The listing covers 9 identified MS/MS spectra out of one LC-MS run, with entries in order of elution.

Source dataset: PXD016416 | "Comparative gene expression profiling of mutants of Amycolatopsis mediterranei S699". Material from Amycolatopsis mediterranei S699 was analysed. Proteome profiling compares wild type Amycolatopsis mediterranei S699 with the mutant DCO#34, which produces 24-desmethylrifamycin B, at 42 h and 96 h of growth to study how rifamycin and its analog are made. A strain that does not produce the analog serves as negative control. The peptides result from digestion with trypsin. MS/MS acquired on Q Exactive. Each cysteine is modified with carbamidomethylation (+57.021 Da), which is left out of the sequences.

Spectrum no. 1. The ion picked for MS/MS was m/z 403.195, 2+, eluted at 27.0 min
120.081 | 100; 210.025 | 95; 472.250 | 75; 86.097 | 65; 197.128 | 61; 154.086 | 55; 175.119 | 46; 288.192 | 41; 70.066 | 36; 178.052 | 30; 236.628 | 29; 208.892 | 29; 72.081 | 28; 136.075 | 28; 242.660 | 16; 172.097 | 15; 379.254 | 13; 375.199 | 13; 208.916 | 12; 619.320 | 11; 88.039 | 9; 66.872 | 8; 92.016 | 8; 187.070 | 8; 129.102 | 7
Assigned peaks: 70.07: immonium P | 88.04: immonium D | 120.08: immonium F | 175.12: y1 | 187.07: b2 | 236.63: y4++ | 375.20: y3 | 472.25: y4 | 619.32: y5
Putative peptide: ADFPAER
ID confidence: fairly confident, 95%
Monoisotopic mass: 804.3766 Da
Explained intensity: 39%
From protein: Diaminopimelate decarboxylase (lysA, A0A9R0P5C7)
Species: Amycolatopsis mediterranei
Order not shown by the fragments: A1-D2, A5-E6

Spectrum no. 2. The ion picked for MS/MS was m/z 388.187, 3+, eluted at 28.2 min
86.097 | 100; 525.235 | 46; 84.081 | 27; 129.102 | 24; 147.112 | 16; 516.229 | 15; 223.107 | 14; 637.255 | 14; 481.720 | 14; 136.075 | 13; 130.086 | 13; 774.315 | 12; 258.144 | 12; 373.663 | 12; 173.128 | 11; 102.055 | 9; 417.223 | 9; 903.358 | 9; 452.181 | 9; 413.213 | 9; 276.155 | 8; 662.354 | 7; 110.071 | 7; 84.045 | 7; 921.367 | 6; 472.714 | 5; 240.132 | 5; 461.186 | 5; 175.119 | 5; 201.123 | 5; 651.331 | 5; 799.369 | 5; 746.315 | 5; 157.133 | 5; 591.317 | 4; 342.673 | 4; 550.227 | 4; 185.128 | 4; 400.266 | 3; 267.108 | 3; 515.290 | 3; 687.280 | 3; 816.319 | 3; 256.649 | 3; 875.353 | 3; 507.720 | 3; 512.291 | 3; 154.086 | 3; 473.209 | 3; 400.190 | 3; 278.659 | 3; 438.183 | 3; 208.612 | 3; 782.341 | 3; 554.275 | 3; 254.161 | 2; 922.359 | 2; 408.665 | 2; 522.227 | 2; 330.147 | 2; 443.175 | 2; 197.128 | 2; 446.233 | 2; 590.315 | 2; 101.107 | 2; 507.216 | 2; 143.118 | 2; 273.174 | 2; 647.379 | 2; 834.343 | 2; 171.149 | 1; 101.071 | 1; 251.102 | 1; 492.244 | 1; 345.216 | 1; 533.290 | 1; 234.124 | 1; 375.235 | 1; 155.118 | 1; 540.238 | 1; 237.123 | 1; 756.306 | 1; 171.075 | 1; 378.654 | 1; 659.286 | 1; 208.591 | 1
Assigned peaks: 84.05: immonium E-H2O | 84.08: immonium K-NH3 | 86.10: immonium L/I | 101.11: immonium K | 102.06: immonium E | 110.07: immonium H | 129.10: y1-H2O | 130.09: y1-NH3 | 136.08: immonium Y | 147.11: y1 | 173.13: a2 | 201.12: b2 | 223.11: int(SY-CO) | 251.10: int(SY) | 258.14: y2-H2O | 267.11: int(HE) | 276.16: y2 | 342.67: y5++ | 400.19: y6++ | 413.21: y3 | 472.71: y7-H2O++ | 473.21: y7-NH3++ | 481.72: y7++ | 516.23: y8-H2O++ | 522.23: int(SYDR) | 525.24: y8++ | 550.23: int(YDRD) | 782.34: y6-NH3 | 799.37: y6
Putative peptide: LSYDRDHEK
ID confidence: confident, 99%
Monoisotopic mass: 1161.5415 Da
Explained intensity: 66%
From protein: F420-dependent glucose-6-phosphate dehydrogenase (fgd, A0A9R0NWI9)
Species: Amycolatopsis mediterranei
Order not shown by the fragments: R5-D6

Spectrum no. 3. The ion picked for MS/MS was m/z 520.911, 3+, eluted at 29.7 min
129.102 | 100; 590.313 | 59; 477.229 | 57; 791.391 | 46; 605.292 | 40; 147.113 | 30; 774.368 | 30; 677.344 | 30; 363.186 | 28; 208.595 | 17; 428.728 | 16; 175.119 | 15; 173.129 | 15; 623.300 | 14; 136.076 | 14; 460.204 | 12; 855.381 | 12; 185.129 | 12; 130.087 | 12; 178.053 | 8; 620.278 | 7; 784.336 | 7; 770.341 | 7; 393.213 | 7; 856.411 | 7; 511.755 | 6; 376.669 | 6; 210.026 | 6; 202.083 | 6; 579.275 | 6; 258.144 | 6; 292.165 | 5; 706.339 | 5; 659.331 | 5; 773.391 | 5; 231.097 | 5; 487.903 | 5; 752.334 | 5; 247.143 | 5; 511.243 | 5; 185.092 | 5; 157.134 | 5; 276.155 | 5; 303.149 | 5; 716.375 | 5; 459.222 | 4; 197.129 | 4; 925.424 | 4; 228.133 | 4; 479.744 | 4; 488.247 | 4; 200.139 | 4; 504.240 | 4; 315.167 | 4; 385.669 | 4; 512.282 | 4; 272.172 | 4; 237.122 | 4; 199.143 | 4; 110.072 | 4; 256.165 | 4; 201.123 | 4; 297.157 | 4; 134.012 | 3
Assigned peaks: 129.10: y1-H2O | 130.09: y1-NH3 | 136.08: immonium Y | 147.11: y1 | 173.13: int(SL-CO) | 200.14: int(LN-CO) | 201.12: int(SL) | 202.08: int(NS) | 228.13: int(LN) | 231.10: int(TE) | 258.14: y2-H2O | 276.16: y2 | 292.17: b2 | 297.16: int(NSL-H2O) | 303.15: b5-H2O++ | 315.17: int(NSL) | 363.19: y3 | 376.67: b6-H2O++ | 385.67: b6++ | 393.21: b3 | 459.22: y4-H2O | 460.20: y4-NH3 | 477.23: y4 | 504.24: b4-H2O | 590.31: y5 | 605.29: b5-H2O | 623.30: b5 | 659.33: y6-H2O | 677.34: y6 | 706.34: b6-CH4SO | 752.33: b6-H2O | 770.34: b6 | 774.37: y7-NH3 | 791.39: y7
Putative peptide: KYTETM(ox)NSLNSEK
ID confidence: confident, 99%
Monoisotopic mass: 1559.7137 Da
Explained intensity: 75%
From protein: Cell wall synthesis protein Wag31 (RAM_15050, A0A9R0NVQ0)
Species: Amycolatopsis mediterranei
Order not shown by the fragments: K1-Y2, E4-T5

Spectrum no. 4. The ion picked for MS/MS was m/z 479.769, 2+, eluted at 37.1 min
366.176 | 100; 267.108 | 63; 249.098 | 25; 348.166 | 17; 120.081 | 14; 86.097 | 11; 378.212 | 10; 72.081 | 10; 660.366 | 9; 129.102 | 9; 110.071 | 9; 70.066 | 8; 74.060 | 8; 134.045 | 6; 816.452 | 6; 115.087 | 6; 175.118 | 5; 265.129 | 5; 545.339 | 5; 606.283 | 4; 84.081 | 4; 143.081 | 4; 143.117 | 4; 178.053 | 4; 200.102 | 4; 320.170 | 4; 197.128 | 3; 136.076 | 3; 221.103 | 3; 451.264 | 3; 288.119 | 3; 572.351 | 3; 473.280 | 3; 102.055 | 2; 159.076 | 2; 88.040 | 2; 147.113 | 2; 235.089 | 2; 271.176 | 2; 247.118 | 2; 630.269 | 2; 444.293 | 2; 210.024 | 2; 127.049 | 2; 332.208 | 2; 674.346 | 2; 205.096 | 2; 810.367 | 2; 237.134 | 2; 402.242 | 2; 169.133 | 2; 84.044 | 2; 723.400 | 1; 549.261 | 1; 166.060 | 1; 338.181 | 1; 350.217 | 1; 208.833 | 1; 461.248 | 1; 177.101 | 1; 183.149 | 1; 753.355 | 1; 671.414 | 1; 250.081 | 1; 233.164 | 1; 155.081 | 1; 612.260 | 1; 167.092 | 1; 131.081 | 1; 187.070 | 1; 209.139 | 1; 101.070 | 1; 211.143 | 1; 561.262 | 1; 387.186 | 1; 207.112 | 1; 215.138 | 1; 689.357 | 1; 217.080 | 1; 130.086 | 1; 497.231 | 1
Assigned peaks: 72.08: immonium V | 74.06: immonium T | 86.10: immonium L/I | 88.04: immonium D | 115.09: a2 | 143.08: b2 | 175.12: y1 | 200.10: b3 | 444.29: y4 | 497.23: b6-H2O | 545.34: y5 | 660.37: y6 | 816.45: y8
Putative peptide: AAGVDTGLVR
ID confidence: fairly confident, 90%
Monoisotopic mass: 957.5243 Da
Explained intensity: 16%
From protein: Ribokinase (rbsK, A0A9R0PKV1)
Species: Amycolatopsis mediterranei
Order not shown by the fragments: G7-V9

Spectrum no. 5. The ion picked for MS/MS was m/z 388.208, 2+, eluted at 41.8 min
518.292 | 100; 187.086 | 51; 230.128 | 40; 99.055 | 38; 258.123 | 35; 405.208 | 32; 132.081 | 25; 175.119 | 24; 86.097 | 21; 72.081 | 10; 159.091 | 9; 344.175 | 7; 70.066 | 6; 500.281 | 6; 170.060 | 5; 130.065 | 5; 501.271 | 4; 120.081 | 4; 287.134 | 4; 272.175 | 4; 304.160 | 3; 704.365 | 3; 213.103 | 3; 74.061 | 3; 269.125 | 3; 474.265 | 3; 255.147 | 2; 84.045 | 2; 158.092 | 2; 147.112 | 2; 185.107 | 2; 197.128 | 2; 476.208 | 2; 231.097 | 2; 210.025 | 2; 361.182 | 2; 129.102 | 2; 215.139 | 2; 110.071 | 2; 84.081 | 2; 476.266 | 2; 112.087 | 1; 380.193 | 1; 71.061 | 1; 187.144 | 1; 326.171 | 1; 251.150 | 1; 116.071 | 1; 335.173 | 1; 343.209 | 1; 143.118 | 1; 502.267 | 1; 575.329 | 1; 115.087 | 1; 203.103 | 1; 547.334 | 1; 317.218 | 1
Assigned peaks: 84.08: immonium K-NH3 | 86.10: immonium L/I | 129.10: y1-H2O | 147.11: y1 | 159.09: immonium W | 230.13: a2 | 258.12: b2 | 343.21: a3 | 405.21: y5 | 500.28: y6-H2O | 501.27: y6-NH3 | 518.29: y6
Putative peptide: WAIGGSGK
ID confidence: fairly confident, 85%
Monoisotopic mass: 774.4024 Da
Explained intensity: 51%
From protein: Chromosome partition protein Smc (smc, A0A9R0U792)
Species: Amycolatopsis mediterranei
Order not shown by the fragments: W1-A2, G4-G7

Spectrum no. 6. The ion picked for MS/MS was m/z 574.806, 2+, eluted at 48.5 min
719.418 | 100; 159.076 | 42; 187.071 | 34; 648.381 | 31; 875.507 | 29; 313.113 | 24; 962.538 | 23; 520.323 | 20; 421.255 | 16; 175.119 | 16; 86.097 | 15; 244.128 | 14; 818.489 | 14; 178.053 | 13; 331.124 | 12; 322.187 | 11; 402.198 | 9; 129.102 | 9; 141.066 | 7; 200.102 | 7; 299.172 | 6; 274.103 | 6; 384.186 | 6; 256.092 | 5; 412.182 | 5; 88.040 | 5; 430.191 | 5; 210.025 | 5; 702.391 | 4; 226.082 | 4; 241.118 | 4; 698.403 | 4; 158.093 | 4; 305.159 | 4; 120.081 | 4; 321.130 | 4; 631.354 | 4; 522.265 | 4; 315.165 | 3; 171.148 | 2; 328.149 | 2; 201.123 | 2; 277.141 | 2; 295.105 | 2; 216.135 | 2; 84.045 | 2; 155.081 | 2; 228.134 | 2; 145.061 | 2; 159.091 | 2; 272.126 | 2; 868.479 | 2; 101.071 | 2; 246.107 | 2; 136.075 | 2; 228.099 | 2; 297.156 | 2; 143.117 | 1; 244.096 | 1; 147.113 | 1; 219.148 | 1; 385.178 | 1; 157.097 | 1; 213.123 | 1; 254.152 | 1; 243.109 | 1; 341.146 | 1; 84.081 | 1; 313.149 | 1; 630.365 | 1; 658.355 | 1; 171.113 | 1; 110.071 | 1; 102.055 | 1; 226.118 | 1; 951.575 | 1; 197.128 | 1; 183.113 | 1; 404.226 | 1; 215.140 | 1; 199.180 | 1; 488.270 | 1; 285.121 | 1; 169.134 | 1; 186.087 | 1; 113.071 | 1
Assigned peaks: 84.05: immonium Q-NH3 | 88.04: a1 | 101.07: immonium Q | 120.08: immonium F | 129.10: int(GV-CO) | 143.12: int(VA-CO) | 145.06: int(SG) | 157.10: int(GV) | 158.09: y1-NH3 | 159.08: a2 | 171.11: int(VA) | 175.12: y1 | 187.07: b2 | 200.10: int(AQ) | 226.12: int(SGV-H2O) | 228.13: int(QV) | 244.13: int(SGV) | 246.11: a3 | 256.09: b3-H2O | 274.10: b3 | 299.17: int(VAQ) | 305.16: y2-NH3 | 313.11: b4-H2O | 315.17: int(ASGV) | 322.19: y2 | 331.12: b4 | 402.20: a5 | 404.23: y3-NH3 | 412.18: b5-H2O | 421.26: y3 | 430.19: b5 | 520.32: y4 | 631.35: y5-NH3 | 648.38: y5 | 702.39: y6-NH3 | 719.42: y6 | 818.49: y7 | 875.51: y8 | 962.54: y9
Putative peptide: DASGVAQVVFR
ID confidence: confident, 99%
Monoisotopic mass: 1147.5986 Da
Explained intensity: 80%
From protein: Aspartate--tRNA(Asp/Asn) ligase (aspS, A0A9R0U866)
Species: Amycolatopsis mediterranei
Order not shown by the fragments: D1-A2

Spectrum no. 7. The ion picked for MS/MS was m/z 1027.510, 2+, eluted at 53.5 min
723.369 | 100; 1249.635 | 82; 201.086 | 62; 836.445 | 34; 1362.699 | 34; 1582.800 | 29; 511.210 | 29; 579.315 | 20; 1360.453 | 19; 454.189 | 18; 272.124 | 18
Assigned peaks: 201.09: b2 | 272.12: int(AEA) | 454.19: b5-H2O | 511.21: b6-H2O | 579.32: y5 | 723.37: y7 | 836.45: y8 | 1249.64: y12 | 1582.80: y15
Putative peptide: EAEAAGYLGENILGSGFDLK
ID confidence: fairly confident, 90%
Monoisotopic mass: 2053.0004 Da
Explained intensity: 88%
From protein: NADH-quinone oxidoreductase subunit F (RAM_02690, A0A9R0U601)
Species: Amycolatopsis mediterranei
Order not shown by the fragments: E1-A2, E3-A5, G6-L8, G9-I12, G14-S15, G16-K20

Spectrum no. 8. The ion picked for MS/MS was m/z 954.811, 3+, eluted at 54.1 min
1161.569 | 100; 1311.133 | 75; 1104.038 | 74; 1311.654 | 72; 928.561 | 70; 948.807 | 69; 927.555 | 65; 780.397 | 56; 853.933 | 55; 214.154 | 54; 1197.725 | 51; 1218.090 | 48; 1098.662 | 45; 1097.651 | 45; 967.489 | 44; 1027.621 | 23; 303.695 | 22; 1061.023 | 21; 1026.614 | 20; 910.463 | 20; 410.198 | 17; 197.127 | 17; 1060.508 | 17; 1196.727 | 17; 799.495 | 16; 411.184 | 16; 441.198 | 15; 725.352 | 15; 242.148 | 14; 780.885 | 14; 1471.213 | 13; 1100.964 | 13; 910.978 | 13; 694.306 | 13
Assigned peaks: 214.15: a2 | 242.15: b2 | 410.20: b4-H2O | 411.18: b4-NH3 | 725.35: b7-H2O | 780.40: y14++ | 853.93: y15++ | 910.46: y16++ | 948.81: p-H2O+++ | 967.49: y17++ | 1060.51: y18++ | 1104.04: y19++ | 1161.57: y20++ | 1218.09: y21++ | 1311.13: y23++
Putative peptide: QLGELDSWNLFGYNANRPAIELADR
ID confidence: fairly confident, 90%
Monoisotopic mass: 2861.4097 Da
Explained intensity: 54%
From protein: Adenosylmethionine-8-amino-7-oxononanoate transaminase (RAM_40360, A0A9R0UCZ0)
Species: Amycolatopsis mediterranei
Order not shown by the fragments: Q1-L2, G3-E4, G12-R25

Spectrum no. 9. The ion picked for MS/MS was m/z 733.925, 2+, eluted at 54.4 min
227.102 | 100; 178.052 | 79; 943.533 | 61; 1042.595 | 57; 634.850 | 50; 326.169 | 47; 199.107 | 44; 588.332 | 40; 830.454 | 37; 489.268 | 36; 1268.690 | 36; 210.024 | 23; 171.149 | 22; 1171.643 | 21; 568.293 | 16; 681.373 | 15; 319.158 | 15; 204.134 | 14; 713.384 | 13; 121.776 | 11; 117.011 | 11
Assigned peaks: 171.15: a2 | 204.13: y2 | 319.16: y3 | 326.17: int(VPE) | 489.27: y5 | 568.29: int(PEVLE) | 588.33: y6 | 634.85: y12++ | 681.37: int(PEVLEL) | 830.45: y8 | 943.53: y9 | 1042.60: y10 | 1171.64: y11 | 1268.69: y12
Putative peptide: VVPEVLELVGLDGK
ID confidence: confident, 99%
Monoisotopic mass: 1465.8392 Da
Explained intensity: 63%
From protein: Cell division ATP-binding protein FtsE (ftsE, A0A9R0NSD5)
Species: Amycolatopsis mediterranei
Order not shown by the fragments: E7-L8, G10-L11, G13-K14